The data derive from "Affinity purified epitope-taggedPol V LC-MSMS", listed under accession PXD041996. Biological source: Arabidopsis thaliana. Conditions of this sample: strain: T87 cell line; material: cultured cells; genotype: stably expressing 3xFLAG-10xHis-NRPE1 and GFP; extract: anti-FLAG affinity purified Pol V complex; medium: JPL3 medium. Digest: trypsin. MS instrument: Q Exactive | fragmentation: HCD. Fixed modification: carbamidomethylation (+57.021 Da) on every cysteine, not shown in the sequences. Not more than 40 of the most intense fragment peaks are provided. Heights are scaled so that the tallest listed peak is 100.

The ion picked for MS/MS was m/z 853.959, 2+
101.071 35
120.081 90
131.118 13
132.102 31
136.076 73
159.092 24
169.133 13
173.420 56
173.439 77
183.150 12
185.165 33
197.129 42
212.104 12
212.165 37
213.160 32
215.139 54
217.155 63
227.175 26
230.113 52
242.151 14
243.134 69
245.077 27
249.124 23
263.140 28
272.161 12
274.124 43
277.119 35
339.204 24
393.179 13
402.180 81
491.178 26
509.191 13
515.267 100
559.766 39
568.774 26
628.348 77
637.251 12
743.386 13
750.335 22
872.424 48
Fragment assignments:
y2 +VV: 217.155
b2 +LC: 274.124
b3 +Q: 402.180
b4 +L: 515.267
b5 +I: 628.348
b6 +D: 743.386
b7 +E: 872.424
internal-YTQ: 393.179
internal-DEYT: 509.191
Imm-Q: 101.071
Imm-Y: 136.076
Rank 1: LCQLIDEYTQILVV
Certainty: uncertain, 50%
Alternatives: ICQLIDEYTQILVV - uncertain, 50%
Mass alone cannot separate the I and L versions.
Precursor neutral mass: 1705.903 Da